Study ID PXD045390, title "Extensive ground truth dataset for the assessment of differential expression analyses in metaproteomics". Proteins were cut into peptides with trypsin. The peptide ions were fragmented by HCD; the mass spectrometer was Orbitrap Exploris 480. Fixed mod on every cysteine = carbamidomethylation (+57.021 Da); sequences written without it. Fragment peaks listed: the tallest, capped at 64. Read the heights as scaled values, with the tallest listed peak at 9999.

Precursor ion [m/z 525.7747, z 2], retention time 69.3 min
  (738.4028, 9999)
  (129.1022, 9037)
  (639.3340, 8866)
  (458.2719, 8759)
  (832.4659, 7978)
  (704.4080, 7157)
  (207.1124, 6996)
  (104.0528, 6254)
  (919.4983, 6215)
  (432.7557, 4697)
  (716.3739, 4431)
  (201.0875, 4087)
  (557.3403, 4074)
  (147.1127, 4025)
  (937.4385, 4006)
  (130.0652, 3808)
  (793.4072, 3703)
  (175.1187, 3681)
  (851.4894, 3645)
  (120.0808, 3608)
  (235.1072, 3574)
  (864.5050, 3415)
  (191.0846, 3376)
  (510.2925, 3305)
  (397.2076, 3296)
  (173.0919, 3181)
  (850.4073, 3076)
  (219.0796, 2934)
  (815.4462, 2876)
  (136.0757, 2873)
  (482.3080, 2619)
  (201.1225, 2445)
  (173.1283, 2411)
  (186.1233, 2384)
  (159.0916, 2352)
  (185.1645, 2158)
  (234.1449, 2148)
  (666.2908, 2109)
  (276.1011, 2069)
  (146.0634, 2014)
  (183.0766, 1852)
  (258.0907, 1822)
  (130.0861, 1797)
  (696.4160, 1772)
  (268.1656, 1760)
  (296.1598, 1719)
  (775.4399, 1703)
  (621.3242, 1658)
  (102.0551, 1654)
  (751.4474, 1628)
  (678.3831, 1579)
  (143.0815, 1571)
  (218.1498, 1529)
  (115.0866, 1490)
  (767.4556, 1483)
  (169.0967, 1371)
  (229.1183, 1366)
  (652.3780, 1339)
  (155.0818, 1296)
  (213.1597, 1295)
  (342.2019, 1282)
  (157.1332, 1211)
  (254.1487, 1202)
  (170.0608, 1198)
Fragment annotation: 104.0528 (imm(M)); 120.0808 (imm(F)); 175.1187 (y1); 191.0846 (a2); 219.0796 (b2); 258.0907 (b3-H2O); 276.1011 (b3); 458.2719 (y4); 557.3403 (y5); 704.4080 (y6); 775.4399 (y7); 815.4462 (y8-NH3); 832.4659 (y8); 919.4983 (y9)
What it could be:
1. MSGAFVPSVR (prob. 99%)
Molecular formula: C46H75N13O13S
Theoretical neutral mass: 1049.5328 Da
Precursor mass error: +1.9 ppm
Explained intensity: 30%
Backbone bonds with an ion: 7 of 9
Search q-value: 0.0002
Residues whose order the peaks leave open: P7-V9